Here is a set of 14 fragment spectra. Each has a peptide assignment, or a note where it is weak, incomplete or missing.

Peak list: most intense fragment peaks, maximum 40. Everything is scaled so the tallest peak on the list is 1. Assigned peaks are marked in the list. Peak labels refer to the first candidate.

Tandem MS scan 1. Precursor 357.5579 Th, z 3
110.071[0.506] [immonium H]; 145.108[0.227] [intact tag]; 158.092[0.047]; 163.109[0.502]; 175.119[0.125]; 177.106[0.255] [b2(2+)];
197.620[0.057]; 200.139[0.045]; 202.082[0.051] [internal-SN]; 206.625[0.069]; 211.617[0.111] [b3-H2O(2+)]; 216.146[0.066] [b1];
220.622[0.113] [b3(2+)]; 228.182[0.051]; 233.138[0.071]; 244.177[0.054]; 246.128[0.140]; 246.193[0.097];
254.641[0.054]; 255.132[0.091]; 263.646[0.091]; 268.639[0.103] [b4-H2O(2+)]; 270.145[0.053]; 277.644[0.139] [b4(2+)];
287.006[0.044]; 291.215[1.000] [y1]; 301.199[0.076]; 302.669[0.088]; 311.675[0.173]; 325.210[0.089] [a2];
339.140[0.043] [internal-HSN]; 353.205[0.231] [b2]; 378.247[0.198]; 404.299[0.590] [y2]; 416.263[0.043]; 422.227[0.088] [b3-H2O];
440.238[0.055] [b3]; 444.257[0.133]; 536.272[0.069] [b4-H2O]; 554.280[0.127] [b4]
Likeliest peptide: [iTRAQ4plex]-AHSNILK[iTRAQ4plex] (high, 99%)
Molecular formula: C42[13C]6H83N13[15N]2O12
Calculated mass: 1069.6488 Da
Precursor error: +2.9 ppm
Bonds covered: 6 of 6
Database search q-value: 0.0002

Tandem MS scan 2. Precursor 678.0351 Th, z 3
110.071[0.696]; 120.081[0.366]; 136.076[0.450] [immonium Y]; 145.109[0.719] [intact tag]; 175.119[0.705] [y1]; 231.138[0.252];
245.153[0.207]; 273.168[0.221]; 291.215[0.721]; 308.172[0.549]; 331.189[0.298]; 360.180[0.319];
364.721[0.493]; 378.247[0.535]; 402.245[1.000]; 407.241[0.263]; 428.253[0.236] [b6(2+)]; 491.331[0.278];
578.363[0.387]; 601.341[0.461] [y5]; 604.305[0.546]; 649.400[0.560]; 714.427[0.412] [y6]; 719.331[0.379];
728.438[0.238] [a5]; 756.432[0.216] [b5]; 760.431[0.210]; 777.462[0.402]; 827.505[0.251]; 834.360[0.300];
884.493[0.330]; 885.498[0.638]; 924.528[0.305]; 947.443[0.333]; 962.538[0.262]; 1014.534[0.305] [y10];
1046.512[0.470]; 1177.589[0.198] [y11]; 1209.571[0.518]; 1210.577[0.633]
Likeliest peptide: [iTRAQ4plex]-VRPC[Carbamidomethyl]VVYGGADIGQQIR (fairly high, 90%)
Molecular formula: C85[13C]3H146N27[15N]O25S
Calculated mass: 2031.0806 Da
Precursor error: +1.4 ppm
Bonds covered: 6 of 16
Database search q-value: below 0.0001

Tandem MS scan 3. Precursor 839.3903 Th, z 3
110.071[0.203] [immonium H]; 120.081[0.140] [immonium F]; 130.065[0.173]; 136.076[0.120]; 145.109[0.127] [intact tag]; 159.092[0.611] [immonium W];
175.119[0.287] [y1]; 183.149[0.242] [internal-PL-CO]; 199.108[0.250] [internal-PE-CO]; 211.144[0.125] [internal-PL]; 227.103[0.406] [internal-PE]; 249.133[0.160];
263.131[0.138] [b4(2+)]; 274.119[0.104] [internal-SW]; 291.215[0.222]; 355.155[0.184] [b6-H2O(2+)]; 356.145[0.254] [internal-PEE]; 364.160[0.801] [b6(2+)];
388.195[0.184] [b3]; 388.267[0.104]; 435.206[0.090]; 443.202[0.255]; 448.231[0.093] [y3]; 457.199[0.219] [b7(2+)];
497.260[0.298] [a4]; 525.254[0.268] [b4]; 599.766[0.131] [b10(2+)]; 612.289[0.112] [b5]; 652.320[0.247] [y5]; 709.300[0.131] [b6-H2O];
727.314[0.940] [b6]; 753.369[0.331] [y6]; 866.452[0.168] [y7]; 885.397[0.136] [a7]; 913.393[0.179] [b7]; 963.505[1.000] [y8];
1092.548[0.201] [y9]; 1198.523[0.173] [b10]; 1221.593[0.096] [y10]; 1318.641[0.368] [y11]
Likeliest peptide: [iTRAQ4plex]-EGGHSDWLGDPEEPLTGFSWR (high, 99%)
Molecular formula: C110[13C]3H158N29[15N]O36
Calculated mass: 2515.1526 Da
Precursor error: -1.4 ppm
Bonds covered: 14 of 20
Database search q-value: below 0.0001

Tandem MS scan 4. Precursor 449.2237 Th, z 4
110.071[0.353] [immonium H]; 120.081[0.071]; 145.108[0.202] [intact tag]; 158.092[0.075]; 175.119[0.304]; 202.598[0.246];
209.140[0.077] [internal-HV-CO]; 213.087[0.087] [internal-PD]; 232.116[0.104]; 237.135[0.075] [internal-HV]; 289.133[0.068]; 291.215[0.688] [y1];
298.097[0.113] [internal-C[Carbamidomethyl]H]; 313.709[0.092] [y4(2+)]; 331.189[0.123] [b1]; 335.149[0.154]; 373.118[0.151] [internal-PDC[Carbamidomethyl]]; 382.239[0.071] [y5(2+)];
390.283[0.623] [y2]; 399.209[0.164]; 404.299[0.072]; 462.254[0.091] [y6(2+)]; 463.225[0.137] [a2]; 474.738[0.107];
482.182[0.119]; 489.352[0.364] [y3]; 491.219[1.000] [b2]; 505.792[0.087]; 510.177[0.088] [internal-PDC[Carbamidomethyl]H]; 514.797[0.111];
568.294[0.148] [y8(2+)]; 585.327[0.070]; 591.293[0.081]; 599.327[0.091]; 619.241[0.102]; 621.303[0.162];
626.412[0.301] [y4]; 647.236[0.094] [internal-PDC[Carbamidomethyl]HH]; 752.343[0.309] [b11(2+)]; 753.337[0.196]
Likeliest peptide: [iTRAQ4plex]-WC[Carbamidomethyl]PAPDC[Carbamidomethyl]HHVVK[iTRAQ4plex] (high, 99%)
Molecular formula: C74[13C]6H120N22[15N]2O19S2
Calculated mass: 1792.8745 Da
Precursor error: -4.9 ppm
Bonds covered: 9 of 11
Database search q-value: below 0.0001

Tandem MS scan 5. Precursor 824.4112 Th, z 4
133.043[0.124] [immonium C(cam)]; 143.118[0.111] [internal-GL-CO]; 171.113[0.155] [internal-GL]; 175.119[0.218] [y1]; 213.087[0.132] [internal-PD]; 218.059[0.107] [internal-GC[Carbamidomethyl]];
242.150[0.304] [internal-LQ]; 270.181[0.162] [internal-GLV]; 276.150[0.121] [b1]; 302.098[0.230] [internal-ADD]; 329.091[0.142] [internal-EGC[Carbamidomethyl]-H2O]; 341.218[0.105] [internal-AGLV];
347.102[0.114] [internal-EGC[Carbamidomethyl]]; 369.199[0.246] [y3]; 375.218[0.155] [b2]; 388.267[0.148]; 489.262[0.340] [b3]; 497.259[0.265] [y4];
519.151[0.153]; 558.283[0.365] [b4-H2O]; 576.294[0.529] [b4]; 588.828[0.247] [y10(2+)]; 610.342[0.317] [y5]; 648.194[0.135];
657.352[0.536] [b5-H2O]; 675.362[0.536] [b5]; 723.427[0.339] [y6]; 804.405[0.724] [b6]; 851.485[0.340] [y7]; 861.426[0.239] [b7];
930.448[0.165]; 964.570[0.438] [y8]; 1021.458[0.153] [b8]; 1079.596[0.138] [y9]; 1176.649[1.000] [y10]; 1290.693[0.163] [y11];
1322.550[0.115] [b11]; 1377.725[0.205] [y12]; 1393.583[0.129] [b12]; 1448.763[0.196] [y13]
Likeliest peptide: [iTRAQ4plex]-MVNSVEGC[Carbamidomethyl]ADDALAGLVASNPDLQLLQGHR (high, 99%)
Molecular formula: C135[13C]3H228N41[15N]O47S2
Calculated mass: 3293.6254 Da
Precursor error: -3.0 ppm
Bonds covered: 22 of 29
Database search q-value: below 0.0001

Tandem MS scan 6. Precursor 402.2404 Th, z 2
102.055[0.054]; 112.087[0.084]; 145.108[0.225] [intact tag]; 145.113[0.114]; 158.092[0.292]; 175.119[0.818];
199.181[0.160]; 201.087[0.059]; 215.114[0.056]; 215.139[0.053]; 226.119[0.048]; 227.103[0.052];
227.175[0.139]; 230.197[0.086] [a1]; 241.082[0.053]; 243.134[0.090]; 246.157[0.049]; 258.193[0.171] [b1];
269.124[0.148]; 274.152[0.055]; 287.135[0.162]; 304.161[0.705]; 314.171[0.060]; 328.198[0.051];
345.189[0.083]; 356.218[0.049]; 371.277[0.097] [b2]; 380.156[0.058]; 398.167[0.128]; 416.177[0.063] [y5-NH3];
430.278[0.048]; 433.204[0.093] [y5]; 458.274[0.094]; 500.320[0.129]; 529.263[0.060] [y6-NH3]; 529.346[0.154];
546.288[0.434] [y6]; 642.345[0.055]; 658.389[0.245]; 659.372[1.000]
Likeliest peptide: [iTRAQ4plex]-IIGNSVG (medium, 75%)

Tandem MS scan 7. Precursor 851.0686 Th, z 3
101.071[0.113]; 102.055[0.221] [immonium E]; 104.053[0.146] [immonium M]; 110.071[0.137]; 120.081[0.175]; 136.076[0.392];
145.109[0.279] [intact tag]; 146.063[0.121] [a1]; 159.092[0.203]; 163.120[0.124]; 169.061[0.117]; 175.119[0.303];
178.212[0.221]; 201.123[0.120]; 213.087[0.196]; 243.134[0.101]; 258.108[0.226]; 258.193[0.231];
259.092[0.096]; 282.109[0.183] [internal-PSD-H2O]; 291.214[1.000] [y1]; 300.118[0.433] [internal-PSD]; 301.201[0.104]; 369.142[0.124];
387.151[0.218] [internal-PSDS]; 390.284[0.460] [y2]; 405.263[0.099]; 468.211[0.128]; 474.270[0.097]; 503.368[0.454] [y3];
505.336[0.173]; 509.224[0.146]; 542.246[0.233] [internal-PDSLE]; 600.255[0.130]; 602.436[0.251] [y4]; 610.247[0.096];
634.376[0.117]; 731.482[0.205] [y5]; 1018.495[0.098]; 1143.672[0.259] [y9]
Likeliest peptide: [Acetyl]-MEPSDSASTAMEEPDSLEVLVK[iTRAQ4plex] (fairly high, 90%)
Molecular formula: C104[13C]3H175N24[15N]O42S2
Calculated mass: 2550.1839 Da
Precursor error: +0.0 ppm
Bonds covered: 6 of 21
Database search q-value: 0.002

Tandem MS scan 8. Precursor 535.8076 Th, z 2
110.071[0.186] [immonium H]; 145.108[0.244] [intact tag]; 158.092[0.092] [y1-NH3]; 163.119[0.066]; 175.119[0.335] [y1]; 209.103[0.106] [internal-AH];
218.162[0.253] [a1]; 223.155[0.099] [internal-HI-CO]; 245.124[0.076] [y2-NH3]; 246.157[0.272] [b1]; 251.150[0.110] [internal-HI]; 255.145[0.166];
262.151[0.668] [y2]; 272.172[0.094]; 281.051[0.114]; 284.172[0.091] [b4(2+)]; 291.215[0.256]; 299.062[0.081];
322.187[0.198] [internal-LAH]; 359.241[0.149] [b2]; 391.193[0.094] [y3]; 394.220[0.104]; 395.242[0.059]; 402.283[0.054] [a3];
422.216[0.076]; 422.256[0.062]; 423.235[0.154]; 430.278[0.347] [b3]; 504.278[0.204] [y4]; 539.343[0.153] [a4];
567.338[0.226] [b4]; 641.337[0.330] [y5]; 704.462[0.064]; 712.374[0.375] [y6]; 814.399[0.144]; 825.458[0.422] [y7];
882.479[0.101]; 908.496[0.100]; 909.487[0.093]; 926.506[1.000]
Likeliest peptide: [iTRAQ4plex]-TLAHIESR (high, 99%)
Molecular formula: C43[13C]3H79N14[15N]O14
Calculated mass: 1069.6002 Da
Precursor error: +0.4 ppm
Bonds covered: 7 of 7
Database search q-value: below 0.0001

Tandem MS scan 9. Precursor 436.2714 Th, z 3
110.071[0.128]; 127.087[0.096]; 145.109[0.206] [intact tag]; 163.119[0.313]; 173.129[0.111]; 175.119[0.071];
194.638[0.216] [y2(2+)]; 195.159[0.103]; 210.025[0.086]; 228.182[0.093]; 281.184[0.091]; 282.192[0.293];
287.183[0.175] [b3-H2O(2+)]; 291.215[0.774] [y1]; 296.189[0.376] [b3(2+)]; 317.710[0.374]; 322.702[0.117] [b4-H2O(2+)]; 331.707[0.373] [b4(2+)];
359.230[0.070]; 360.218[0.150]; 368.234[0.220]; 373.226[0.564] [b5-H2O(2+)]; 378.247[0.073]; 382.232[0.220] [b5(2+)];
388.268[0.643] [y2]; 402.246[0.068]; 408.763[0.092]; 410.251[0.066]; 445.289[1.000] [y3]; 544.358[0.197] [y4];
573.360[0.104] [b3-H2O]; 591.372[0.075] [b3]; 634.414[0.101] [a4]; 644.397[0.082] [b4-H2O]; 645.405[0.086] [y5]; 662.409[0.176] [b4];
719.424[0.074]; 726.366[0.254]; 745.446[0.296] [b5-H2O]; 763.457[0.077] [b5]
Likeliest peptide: [iTRAQ4plex]-K[iTRAQ4plex]SSATVGPK[iTRAQ4plex] (high, 99%)
Molecular formula: C49[13C]9H103N14[15N]3O16
Calculated mass: 1305.7982 Da
Precursor error: -4.4 ppm
Bonds covered: 6 of 8
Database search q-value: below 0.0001

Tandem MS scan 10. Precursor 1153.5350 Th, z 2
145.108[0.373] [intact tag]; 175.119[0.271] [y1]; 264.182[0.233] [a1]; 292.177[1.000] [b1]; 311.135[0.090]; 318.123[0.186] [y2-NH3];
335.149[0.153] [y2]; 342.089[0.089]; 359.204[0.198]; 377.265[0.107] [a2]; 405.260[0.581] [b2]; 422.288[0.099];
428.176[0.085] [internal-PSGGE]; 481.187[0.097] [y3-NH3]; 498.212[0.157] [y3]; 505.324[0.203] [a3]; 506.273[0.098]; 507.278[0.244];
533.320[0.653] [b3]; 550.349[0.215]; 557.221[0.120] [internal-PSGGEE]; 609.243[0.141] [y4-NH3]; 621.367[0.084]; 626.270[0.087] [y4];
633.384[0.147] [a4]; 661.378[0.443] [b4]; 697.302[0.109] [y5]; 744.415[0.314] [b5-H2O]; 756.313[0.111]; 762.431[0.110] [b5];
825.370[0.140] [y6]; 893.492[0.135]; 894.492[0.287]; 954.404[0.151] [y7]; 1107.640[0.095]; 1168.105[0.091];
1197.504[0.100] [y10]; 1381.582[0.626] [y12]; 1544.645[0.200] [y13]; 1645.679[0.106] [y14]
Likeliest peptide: [iTRAQ4plex]-FIQQTYPSGGEEQAQYC[Carbamidomethyl]R (high, 99%)
Molecular formula: C97[13C]3H148N27[15N]O33S
Calculated mass: 2305.0555 Da
Precursor error: -0.0 ppm
Bonds covered: 14 of 17
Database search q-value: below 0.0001

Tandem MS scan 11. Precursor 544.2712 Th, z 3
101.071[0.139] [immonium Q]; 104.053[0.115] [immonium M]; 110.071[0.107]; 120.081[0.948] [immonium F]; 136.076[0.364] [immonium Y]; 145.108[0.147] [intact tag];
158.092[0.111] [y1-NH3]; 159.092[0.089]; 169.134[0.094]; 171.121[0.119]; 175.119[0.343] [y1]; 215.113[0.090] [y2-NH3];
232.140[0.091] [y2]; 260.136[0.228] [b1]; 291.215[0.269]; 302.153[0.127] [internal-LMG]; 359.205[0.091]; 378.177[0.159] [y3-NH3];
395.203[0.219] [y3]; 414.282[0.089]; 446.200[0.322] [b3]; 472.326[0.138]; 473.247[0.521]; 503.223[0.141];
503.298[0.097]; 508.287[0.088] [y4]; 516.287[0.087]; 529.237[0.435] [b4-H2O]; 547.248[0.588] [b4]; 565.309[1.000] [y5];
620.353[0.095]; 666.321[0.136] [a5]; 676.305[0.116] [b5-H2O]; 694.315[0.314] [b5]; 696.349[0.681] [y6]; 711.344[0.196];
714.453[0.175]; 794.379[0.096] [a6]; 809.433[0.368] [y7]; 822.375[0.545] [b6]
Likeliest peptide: [iTRAQ4plex]-DGETFQLMGLYGR (high, 99%)
Molecular formula: C69[13C]3H111N18[15N]O22S
Calculated mass: 1629.7943 Da
Precursor error: -1.5 ppm
Bonds covered: 11 of 12
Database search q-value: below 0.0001

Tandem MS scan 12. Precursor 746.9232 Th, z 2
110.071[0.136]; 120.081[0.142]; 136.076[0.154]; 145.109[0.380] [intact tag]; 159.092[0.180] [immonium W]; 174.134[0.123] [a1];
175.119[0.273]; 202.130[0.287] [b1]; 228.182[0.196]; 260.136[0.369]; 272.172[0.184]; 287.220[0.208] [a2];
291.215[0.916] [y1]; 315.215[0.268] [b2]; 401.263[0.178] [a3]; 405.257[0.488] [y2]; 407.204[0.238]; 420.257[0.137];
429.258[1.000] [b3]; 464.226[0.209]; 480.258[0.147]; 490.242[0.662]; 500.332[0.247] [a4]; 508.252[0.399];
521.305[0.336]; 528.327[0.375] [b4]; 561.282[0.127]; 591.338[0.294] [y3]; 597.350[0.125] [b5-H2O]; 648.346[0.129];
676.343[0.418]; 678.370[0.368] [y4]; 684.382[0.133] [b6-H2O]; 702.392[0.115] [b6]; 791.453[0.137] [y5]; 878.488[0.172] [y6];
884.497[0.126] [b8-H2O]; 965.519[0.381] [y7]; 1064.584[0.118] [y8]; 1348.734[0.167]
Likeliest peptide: [iTRAQ4plex]-GLNVSSLSWNK[iTRAQ4plex] (high, 99%)
Molecular formula: C61[13C]6H109N17[15N]2O19
Calculated mass: 1491.8289 Da
Precursor error: +2.0 ppm
Bonds covered: 10 of 10
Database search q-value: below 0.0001

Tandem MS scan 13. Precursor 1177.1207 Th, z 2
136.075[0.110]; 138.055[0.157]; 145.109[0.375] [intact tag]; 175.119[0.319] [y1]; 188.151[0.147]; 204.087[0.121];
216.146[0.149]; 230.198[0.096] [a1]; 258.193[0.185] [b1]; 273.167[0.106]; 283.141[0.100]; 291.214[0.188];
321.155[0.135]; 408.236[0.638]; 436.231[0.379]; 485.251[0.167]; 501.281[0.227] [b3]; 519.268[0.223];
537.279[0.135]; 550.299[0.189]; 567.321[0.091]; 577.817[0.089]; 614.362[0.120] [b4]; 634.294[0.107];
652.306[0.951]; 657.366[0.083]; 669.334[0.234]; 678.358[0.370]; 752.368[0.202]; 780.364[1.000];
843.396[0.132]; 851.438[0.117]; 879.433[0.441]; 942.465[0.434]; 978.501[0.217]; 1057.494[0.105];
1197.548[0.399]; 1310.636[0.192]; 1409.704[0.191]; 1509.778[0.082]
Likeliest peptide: [iTRAQ4plex]-IENISNLHQLQMLELGSNR (low, 60%)

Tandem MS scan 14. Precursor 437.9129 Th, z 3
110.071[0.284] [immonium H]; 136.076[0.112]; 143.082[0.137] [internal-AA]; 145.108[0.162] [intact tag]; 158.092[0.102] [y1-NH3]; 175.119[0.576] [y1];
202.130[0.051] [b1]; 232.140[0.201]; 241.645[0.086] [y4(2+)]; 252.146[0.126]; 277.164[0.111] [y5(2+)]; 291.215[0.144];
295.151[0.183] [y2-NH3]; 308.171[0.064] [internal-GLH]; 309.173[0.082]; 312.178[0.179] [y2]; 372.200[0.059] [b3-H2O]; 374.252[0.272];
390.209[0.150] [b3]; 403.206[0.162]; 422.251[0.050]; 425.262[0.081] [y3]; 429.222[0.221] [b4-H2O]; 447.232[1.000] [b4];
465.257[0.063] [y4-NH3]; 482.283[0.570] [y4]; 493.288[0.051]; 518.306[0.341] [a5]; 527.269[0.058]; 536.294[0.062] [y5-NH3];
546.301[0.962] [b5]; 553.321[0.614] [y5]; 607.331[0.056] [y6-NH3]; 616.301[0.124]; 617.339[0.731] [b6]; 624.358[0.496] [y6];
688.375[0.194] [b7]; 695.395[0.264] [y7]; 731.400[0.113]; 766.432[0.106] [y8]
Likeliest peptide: [iTRAQ4plex]-GSTGVAAAAGLHR (high, 99%)
Molecular formula: C52[13C]3H94N19[15N]O17
Calculated mass: 1310.7177 Da
Precursor error: -0.6 ppm
Bonds covered: 11 of 12
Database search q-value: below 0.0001

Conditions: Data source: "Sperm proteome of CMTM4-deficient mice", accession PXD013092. Origin (species): Mus musculus. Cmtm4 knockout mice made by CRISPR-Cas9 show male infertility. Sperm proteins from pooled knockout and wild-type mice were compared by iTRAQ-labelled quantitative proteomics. Protein cleavage by trypsin. Recorded on Q Exactive.